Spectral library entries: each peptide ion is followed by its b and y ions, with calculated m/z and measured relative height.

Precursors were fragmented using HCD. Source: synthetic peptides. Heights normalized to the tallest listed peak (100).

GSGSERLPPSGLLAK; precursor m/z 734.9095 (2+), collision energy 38
147.113	75	y1
218.150	75	y2
331.234	27	y3
392.701	13	b8^2+
441.227	14	b9^2+
513.254	30	b11^2+
569.796	12	b12^2+
574.258	41	b6
687.342	33	b7
782.477	22	y8
784.395	9	b8
1025.501	100	b11
1138.585	83	b12
1251.669	11	b13
1322.706	11	b14

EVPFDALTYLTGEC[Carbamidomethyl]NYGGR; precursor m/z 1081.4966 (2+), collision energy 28
175.119	2	y1
229.118	5	b2
232.140	2	y2
289.162	11	y3
326.171	1	b3
452.225	5	y4
566.268	5	y5
659.304	9	b6
726.299	18	y6
772.388	11	b7
855.341	8	y7
873.435	10	b8
912.363	59	y8
967.441	100	y17^2+
1013.411	69	y9
1016.975	2	y18^2+
1036.499	8	b9
1126.495	53	y10
1149.583	6	b10
1250.630	1	b11
1289.558	42	y11
1390.606	42	y12
1503.690	11	y13
1574.727	2	y14

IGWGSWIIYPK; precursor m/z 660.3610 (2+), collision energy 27
147.113	12	y1
171.113	15	b2
244.166	76	y2
357.192	13	b3
407.229	55	y3
414.214	17	b4
501.246	4	b5
520.313	21	y4
575.308	43	y9^2+
603.819	5	y10^2+
633.397	18	y5
687.325	5	b6
800.409	15	b7
819.476	25	y6
906.508	35	y7
913.493	7	b8
963.530	100	y8
1076.556	7	b9
1149.609	21	y9
1206.631	61	y10

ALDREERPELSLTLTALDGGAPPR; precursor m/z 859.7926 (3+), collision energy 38
175.119	34	y1
185.128	7	b2
369.224	29	y3
435.725	15	b7^2+
456.257	6	b4
548.773	14	b9^2+
554.305	100	y6
585.299	6	b5
605.315	5	b10^2+
648.831	6	b11^2+
669.331	28	y7
705.373	8	b12^2+
714.342	10	b6
782.416	26	y8
812.439	6	b14^2+
853.453	34	y9
854.467	20	y17^2+
862.963	11	b15^2+
898.481	16	b16^2+
954.500	29	y10
955.023	7	b17^2+
1012.537	34	b18^2+
1067.584	12	y11
1069.558	9	b20^2+
1105.077	8	b21^2+
1168.632	11	y12

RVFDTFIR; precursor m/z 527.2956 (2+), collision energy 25
175.119	23	y1
288.203	1	y2
518.272	100	b4
536.319	97	y4
619.320	3	b5
766.388	15	b6
798.414	5	y6
879.472	21	b7
897.483	10	y7

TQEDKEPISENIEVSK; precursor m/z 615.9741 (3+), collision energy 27
147.113	4	y1
230.114	67	b2
234.145	16	y2
288.174	1	y5^2+
333.213	13	y3
345.195	1	y6^2+
359.156	8	b3
366.164	3	b6^2+
409.716	1	y7^2+
414.690	70	b7^2+
453.232	9	y8^2+
462.256	18	y4
471.232	12	b8^2+
474.183	3	b4
514.748	5	b9^2+
558.301	17	y10^2+
575.340	12	y5
579.270	3	b10^2+
602.278	5	b5
622.822	2	y11^2+
636.291	5	b11^2+
686.870	10	y12^2+
689.383	29	y6
692.833	3	b12^2+
731.321	25	b6
744.383	18	y13^2+
757.354	1	b13^2+
808.904	92	y14^2+
818.425	18	y7
828.373	8	b7
872.934	6	y15^2+
905.457	100	y8
941.457	11	b8
1018.542	7	y9
1028.490	3	b9
1115.594	26	y10
1157.532	2	b10
1244.637	4	y11
1271.575	1	b11

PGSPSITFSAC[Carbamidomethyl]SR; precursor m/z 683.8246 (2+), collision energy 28
155.081	40	b2
175.119	18	y1
242.114	72	b3
422.182	10	y3
426.198	11	b5
493.219	12	y4
539.282	20	b6
563.271	89	y10^2+
580.251	33	y5
606.788	15	y11^2+
640.330	9	b7
727.319	42	y6
828.367	100	y7
941.451	31	y8
1028.483	23	y9
1125.536	90	y10
1212.568	11	y11
1269.589	18	y12

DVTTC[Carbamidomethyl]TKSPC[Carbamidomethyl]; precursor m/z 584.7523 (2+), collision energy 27
179.048	16	y1
215.103	62	b2
276.101	100	y2
316.150	31	b3
363.133	26	y3
376.657	25	y6^2+
417.198	4	b4
427.181	24	y7^2+
477.705	63	y8^2+
491.228	23	y4
495.732	2	b9^2+
527.239	1	y9^2+
577.229	3	b5
592.276	45	y5
678.276	3	b6
752.307	66	y6
806.371	4	b7
853.354	45	y7
893.403	36	b8
954.402	43	y8
990.456	1	b9

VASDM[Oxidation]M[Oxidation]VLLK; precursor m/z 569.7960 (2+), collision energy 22
147.113	17	y1
171.113	47	b2
258.145	7	b3
260.197	14	y2
373.172	5	b4
373.281	9	y3
383.714	3	y6^2+
441.227	3	y7^2+
472.349	2	y4
484.743	100	y8^2+
520.262	42	y9^2+
619.385	4	y5
667.243	2	b6
766.311	2	b7
766.420	7	y6
879.395	6	b8
881.447	11	y7
968.479	65	y8
992.479	8	b9
1039.516	11	y9

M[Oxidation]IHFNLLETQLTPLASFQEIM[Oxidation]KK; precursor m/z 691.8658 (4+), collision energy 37
147.113	10	y1
261.127	6	b2
275.208	9	y2
330.152	11	b5^2+
386.694	5	b6^2+
398.186	19	b3
422.243	15	y3
436.572	5	y11^3+
470.252	6	y7^2+
470.255	6	y12^3+
507.758	3	b8^2+
513.768	3	y8^2+
535.327	8	y4
545.254	11	b4
549.287	14	y9^2+
558.281	10	b9^2+
605.829	8	y10^2+
654.355	61	y11^2+
659.297	53	b5
664.370	18	y5
704.879	15	y12^2+
761.421	7	y13^2+
772.381	100	b6
792.428	9	y6
885.465	32	b7
939.497	8	y7
940.495	6	y16^2+
1014.508	19	b8
1026.529	21	y8
1097.566	24	y9
1210.650	6	y10
1307.703	22	y11
1408.750	5	y12